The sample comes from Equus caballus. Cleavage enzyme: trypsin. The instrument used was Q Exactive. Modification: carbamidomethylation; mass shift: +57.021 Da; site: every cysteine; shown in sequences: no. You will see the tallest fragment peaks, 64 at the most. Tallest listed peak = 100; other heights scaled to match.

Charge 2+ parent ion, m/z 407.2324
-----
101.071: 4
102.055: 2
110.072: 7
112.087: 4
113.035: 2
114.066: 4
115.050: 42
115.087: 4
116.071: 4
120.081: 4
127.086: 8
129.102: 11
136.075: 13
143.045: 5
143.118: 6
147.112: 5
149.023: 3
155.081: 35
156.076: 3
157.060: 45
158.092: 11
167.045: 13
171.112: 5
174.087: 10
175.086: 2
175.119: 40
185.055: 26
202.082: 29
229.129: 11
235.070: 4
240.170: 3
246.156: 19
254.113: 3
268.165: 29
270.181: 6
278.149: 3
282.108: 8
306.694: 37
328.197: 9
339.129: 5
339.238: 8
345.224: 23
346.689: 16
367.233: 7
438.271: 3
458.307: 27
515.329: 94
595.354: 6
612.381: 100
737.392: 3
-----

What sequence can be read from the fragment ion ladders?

The precursor at m/z 407.2324 with charge 2+ has a neutral mass of 812.450 Da.

y series from the C-terminal end, starting value H2O + H+ (19.018):
y1 175.119: +156.101 = R
y2 246.156: +71.037 = A
y(n) 515.329: +269.173 = a gap that may be L/I + R (this step gives no order)
y(n) 612.381: +97.052 = P
Delta (MH+ - last y): 201.08 = a gap that may be N + S (this step gives no order)

b ions in order from the N-terminus, measured from a proton (1.007):
b(n) 115.050: +114.043 = perhaps N, or G + G
b(n) 202.082: +87.032 = S

The steps fix [gap 114.043]SP[gap 269.173]AR, where a mass stands for residues that they leave open.

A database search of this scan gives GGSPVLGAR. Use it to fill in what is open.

GG weighs 114.043, for the gap of 114.043.
VLG weighs 269.174, for the gap of 269.173.
Calculated mass 812.450 Da; observed 812.450 Da.

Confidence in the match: 98%
Peak identities:
112.087 → imm. R-NH3
115.050 → b2
143.118 → internal LG-CO
158.092 → y1-NH3
171.112 → internal LG
174.087 → a3
175.119 → y1
202.082 → b3
229.129 → y2-NH3
246.156 → y2
270.181 → internal VLG
306.694 → y6(2+)
367.233 → internal PVLG
438.271 → internal PVLGA
515.329 → y5
595.354 → y6-NH3
612.381 → y6